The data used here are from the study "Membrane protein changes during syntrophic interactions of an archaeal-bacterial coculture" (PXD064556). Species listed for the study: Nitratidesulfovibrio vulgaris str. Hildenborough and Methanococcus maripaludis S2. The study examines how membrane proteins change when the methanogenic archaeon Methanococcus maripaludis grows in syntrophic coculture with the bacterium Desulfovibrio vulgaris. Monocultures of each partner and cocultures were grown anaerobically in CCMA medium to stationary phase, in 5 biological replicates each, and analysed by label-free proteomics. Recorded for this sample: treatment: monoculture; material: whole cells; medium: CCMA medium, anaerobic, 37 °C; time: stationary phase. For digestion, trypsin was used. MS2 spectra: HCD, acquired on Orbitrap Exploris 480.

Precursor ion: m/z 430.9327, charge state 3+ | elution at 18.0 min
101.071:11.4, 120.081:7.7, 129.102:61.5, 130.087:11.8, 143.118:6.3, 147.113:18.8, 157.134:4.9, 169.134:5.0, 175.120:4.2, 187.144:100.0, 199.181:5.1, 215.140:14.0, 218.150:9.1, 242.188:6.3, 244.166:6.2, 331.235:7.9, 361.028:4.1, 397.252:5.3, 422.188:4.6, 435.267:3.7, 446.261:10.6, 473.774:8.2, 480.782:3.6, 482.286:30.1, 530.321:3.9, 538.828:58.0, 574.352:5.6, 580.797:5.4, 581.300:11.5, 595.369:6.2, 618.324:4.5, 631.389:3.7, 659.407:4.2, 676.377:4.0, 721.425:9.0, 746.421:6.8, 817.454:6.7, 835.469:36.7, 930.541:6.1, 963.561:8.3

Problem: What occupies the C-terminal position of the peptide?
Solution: It is lysine (K).

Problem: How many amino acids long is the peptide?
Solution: 11 residues long.

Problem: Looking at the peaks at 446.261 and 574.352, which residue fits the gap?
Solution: Between the peaks lies a gap of 128.091, matching lysine (K), for which the residue mass is 128.095.

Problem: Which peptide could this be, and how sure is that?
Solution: TIIKNFKDIAK
Conf.: very high, 99%

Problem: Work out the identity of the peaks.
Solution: 120.081 = imm(F); 129.102 = y1-H2O; 130.087 = y1-NH3; 147.113 = y1; 187.144 = a2; 215.140 = b2; 218.150 = y2; 242.188 = internal IK; 331.235 = y3; 397.252 = y10^3; 446.261 = y4; 473.774 = y8-NH3^2; 480.782 = b8^2; 482.286 = y8^2; 538.828 = y9^2; 574.352 = y5; 595.369 = y10^2; 721.425 = y6; 817.454 = y7-H2O; 835.469 = y7; 963.561 = y8